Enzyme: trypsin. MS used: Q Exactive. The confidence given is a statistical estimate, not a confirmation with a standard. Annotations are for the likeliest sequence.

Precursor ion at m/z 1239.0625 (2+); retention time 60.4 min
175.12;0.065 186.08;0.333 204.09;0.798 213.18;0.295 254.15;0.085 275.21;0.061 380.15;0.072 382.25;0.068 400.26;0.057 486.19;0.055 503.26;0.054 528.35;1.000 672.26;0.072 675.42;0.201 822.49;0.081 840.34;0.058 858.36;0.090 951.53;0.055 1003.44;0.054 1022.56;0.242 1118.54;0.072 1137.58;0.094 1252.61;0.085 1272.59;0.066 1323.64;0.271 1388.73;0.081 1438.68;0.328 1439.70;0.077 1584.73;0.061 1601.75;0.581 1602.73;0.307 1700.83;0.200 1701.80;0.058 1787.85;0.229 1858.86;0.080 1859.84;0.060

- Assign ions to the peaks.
  275.21 → y2
528.35 → y5
675.42 → y6
822.49 → y7
951.53 → y8
1022.56 → y9
1137.58 → y10
1252.61 → y11
1323.64 → y12
1438.68 → y13
1601.75 → y14
1700.83 → y15
1787.85 → y16
1858.86 → y17
1584.73 → y14-NH3
486.19 → b7-H2O
672.26 → b9-H2O
858.36 → b11-H2O
254.15 → PGV internal

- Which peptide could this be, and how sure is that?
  {"GTGSGGSDASVYDADDAEFFPGVKK": "near certain, 99%"}

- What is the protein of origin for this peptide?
  Xylose isomerase (DPMN_174954, A0A9D4E4B6), residues 10 to 34.

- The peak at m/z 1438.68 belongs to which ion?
  Identity of m/z 1438.68: y13 - the last 13 residues (DADDAEFFPGVKK), charge 1+.

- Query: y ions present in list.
  y2, y5, y6, y7, y8, y9, y10, y11, y12, y13, y14, y15, y16 and y17.